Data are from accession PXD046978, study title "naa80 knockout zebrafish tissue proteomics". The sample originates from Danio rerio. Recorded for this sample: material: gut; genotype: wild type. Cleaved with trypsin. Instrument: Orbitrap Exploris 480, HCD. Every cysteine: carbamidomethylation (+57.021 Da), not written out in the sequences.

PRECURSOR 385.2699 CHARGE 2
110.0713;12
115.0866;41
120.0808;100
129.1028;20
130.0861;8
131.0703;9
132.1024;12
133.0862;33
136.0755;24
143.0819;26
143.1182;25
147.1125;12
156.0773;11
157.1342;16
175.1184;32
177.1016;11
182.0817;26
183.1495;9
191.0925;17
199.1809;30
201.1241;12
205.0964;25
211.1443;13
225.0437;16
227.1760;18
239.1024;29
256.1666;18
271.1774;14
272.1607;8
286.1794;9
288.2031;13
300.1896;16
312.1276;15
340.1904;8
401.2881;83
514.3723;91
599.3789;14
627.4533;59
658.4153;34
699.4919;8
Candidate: AALIIIR
Probability correct: 95%
PTMs: none
Elemental formula: C36H68N10O8
Mass error: +4.0 ppm
Explained intensity: 39%
Backbone bonds with an ion: 5 of 6
Protein: Unconventional myosin-Id (myo1d, E7F9L8)
Protein positions: 723-729
Neutral mass: 768.525 Da
Order not shown by the fragments: none
Annotated peaks:
110.0713;12 (unassigned)
115.0866;41 (a2)
120.0808;100 (unassigned)
129.1028;20 (unassigned)
130.0861;8 (unassigned)
131.0703;9 (unassigned)
132.1024;12 (unassigned)
133.0862;33 (unassigned)
136.0755;24 (unassigned)
143.0819;26 (b2)
143.1182;25 (unassigned)
147.1125;12 (unassigned)
156.0773;11 (unassigned)
157.1342;16 (unassigned)
175.1184;32 (y1)
177.1016;11 (unassigned)
182.0817;26 (unassigned)
183.1495;9 (unassigned)
191.0925;17 (unassigned)
199.1809;30 (unassigned)
201.1241;12 (unassigned)
205.0964;25 (unassigned)
211.1443;13 (unassigned)
225.0437;16 (unassigned)
227.1760;18 (unassigned)
239.1024;29 (unassigned)
256.1666;18 (b3)
271.1774;14 (y2-NH3)
272.1607;8 (unassigned)
286.1794;9 (unassigned)
288.2031;13 (y2)
300.1896;16 (unassigned)
312.1276;15 (unassigned)
340.1904;8 (unassigned)
401.2881;83 (y3)
514.3723;91 (y4)
599.3789;14 (unassigned)
627.4533;59 (y5)
658.4153;34 (unassigned)
699.4919;8 (unassigned)